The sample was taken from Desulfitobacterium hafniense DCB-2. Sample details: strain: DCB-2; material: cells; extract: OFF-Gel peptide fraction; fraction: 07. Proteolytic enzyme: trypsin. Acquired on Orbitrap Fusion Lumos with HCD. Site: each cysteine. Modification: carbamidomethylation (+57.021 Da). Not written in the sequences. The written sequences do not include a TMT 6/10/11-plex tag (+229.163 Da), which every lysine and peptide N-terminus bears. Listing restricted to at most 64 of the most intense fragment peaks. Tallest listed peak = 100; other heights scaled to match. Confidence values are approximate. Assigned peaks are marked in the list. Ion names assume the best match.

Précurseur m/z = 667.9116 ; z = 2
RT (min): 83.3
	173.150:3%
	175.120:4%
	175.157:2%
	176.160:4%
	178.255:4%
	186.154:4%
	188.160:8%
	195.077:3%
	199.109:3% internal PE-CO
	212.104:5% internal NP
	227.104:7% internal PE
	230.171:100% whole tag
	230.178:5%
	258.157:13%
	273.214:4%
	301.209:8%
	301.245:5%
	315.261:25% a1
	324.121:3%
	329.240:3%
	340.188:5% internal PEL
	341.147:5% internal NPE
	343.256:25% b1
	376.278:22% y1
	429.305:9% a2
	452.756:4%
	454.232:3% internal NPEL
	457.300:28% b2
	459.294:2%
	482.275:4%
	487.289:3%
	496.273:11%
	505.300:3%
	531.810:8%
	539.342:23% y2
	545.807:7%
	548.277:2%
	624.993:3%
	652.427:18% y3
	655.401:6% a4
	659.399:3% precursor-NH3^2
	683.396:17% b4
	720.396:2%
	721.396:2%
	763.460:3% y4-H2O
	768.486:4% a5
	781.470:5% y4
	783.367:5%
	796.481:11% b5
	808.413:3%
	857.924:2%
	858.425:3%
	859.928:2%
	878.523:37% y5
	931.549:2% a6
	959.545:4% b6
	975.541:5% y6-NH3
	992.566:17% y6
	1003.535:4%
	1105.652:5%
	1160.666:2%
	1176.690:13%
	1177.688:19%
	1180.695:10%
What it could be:
* INPELYK (firm)
Monoisotopic mass: 1333.8011 Da
Intensity explained: 67%
Cleavages seen: 6 of 6
From protein: DUF4264 domain-containing protein (Dhaf_2979, B8FYS9)
Protein positions: 18-24
Protein's organism: Desulfitobacterium hafniense
Neutral mass: 1333.809 Da
Residues whose order the peaks leave open: none